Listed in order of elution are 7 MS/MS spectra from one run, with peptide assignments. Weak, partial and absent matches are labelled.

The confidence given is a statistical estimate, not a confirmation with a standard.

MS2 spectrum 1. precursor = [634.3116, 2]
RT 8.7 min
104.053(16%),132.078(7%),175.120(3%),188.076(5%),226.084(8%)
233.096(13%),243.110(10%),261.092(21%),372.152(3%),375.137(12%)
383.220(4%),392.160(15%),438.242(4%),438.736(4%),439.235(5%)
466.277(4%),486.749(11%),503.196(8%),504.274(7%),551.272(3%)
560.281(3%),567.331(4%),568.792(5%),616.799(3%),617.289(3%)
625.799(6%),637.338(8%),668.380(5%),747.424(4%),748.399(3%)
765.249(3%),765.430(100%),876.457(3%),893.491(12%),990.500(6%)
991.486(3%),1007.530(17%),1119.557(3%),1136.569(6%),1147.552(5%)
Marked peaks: 466.277 y3 +YRK, 567.331 y4 +T, 668.380 y5 +T, 765.430 y6 +P, 383.220 y6++, 893.491 y7 +Q, 1007.530 y8 +N, 504.274 y8++, 1136.569 y9 +E, 568.792 y9++, 261.092 b2 +ME, 375.137 b3 +N, 503.196 b4 +Q, 747.424 y6-H2O, 748.399 y6-NH3, 876.457 y7-NH3, 438.242 y7-H2O++, 438.736 y7-NH3++, 990.500 y8-NH3, 1119.557 y9-NH3, 560.281 y9-NH3++, 233.096 a2, 625.799 parent-NH3++, 243.110 internal-NQ, 372.152 internal-ENQ, 104.053 imm M
Peptide: MENQPTTYRK
Match confidence: very high

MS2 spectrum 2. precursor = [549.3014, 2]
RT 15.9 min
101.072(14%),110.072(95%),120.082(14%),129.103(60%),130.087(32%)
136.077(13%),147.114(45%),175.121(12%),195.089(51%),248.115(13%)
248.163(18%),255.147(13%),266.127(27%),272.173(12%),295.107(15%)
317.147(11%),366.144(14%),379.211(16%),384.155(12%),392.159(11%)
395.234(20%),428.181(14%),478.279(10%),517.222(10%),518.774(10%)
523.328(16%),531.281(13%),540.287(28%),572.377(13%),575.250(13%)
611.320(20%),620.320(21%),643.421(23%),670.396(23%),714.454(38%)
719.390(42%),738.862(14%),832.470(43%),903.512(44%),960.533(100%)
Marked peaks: 175.121 y1 +R, 272.173 y2 +P, 620.320 y5 +FSN, 719.390 y6 +V, 832.470 y7 +I, 903.512 y8 +A, 960.533 y9 +G, 195.089 b2 +HG, 266.127 b3 +A, 379.211 b4 +I, 478.279 b5 +V, 255.147 y2-NH3, 248.115 b3-H2O, 110.072 imm H, 120.082 imm F
Peptide: HGAIVFSNPR
Match confidence: very high

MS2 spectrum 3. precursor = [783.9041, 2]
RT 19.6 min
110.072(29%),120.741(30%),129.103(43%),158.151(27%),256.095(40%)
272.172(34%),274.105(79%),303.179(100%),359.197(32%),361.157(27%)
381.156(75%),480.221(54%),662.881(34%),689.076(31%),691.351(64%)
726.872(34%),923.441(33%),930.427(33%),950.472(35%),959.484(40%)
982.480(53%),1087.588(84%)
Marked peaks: 303.179 y2 +QR, 959.484 y8, 1087.588 y9 +K, 381.156 b3 +DQH, 480.221 b4 +V, 923.441 b8, 110.072 imm H
Peptide: DQHVKAEDLLDQR
Match confidence: high

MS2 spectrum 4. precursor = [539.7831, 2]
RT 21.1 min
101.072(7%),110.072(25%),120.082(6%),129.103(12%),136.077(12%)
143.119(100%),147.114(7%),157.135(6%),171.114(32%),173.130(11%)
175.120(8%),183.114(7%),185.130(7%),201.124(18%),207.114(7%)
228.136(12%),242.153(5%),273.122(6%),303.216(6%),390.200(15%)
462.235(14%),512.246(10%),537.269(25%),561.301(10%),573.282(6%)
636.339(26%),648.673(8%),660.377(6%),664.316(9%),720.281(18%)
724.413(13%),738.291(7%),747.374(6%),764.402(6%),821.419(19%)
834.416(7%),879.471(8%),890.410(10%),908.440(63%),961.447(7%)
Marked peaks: 147.114 y1 +K, 390.200 y4 +GGE, 537.269 y5 +F, 636.339 y6 +V, 764.402 y7 +Q, 821.419 y8 +G, 171.114 b2 +GL, 129.103 y1-H2O, 747.374 y7-NH3, 143.119 a2, 173.130 internal-LS-CO, 183.114 internal-LS-H2O, 201.124 internal-LS, 228.136 internal-QV, 273.122 internal-SGQ, 101.072 imm Q, 120.082 imm F
Peptide: GLSGQVFGGEK
Match confidence: very high

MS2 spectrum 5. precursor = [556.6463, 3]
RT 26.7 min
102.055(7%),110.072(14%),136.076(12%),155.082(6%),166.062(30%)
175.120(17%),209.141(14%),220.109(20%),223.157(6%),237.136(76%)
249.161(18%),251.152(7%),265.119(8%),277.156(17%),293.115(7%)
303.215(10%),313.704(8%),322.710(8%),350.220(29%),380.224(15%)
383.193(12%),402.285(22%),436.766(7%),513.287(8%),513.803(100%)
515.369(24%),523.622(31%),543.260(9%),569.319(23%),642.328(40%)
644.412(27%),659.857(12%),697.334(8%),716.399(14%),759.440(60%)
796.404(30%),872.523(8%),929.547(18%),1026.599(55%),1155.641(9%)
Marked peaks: 175.120 y1 +R, 303.215 y2 +K, 402.285 y3 +V, 515.369 y4 +L, 644.412 y5 +E, 322.710 y5++, 759.440 y6 +D, 380.224 y6++, 872.523 y7 +L, 436.766 y7++, 929.547 y8 +G, 1026.599 y9 +P, 513.803 y9++, 1155.641 y10 +E, 659.857 y11++ +Y, 716.399 y12++ +I, 523.622 y13+++ +H, 237.136 b2 +VH, 350.220 b3 +I, 513.287 b4 +Y, 642.328 b5 +E, 796.404 b7 +PG, 313.704 y5-H2O++, 569.319 y10-H2O++, 209.141 a2, 155.082 internal-PG, 223.157 internal-HI-CO, 249.161 internal-IY-CO, 251.152 internal-HI, 265.119 internal-YE-CO, 277.156 internal-IY, 293.115 internal-YE, 383.193 internal-PGLD, 543.260 internal-HIYE, 102.055 imm E, 110.072 imm H, 136.076 imm Y
Peptide: VHIYEPGLDELVKR
Match confidence: very high

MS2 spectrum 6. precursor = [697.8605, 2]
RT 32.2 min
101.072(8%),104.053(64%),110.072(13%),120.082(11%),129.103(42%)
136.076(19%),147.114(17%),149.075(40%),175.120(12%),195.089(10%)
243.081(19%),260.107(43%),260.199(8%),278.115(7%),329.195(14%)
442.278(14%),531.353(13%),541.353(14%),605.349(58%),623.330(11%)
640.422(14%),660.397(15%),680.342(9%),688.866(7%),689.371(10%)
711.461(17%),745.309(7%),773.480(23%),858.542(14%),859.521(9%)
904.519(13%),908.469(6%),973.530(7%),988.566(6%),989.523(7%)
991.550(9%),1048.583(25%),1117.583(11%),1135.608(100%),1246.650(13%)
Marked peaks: 147.114 y1 +K, 260.199 y2 +L, 531.353 y5 +SAL, 660.397 y6 +E, 773.480 y7 +L, 904.519 y8 +M, 991.550 y9 +S, 1048.583 y10 +G, 1135.608 y11 +S, 260.107 b2 +MQ, 129.103 y1-H2O, 1117.583 y11-H2O, 1246.650 y12-NH3, 623.330 y12-H2O++, 243.081 b2-NH3, 101.072 imm Q, 104.053 imm M
Peptide: MQSGSMLESALLK
Match confidence: very high

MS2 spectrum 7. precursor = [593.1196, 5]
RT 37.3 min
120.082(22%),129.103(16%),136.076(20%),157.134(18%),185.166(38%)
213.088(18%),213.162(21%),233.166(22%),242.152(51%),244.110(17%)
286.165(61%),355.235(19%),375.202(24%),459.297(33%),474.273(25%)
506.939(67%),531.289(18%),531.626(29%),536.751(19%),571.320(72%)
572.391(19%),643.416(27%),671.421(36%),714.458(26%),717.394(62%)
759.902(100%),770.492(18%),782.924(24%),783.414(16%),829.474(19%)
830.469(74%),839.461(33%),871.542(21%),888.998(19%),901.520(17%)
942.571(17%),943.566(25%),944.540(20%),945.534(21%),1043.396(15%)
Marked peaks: 375.202 y3 +AER, 474.273 y4 +V, 571.320 y5 +P, 286.165 y5++, 536.751 y10++, 213.162 b2 +VL, 888.998 b17++, 945.534 b18++ +I, 185.166 a2
Peptide: VLTDLGHVVEGLHVHLGIPDSSDPVAER
Match confidence: low

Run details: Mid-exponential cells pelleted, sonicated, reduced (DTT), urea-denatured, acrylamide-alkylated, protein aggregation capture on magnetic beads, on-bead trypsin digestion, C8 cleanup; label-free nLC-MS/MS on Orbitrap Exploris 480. Experimental condition: material: cells; genotype: wild type; treatment: electron donor: methanol; dose: 20 mM; medium: sulfate basal medium with cobalt and vitamin B12; time: mid-exponential phase. Cleaved with trypsin. Instrument and fragmentation method: Orbitrap Exploris 480, HCD.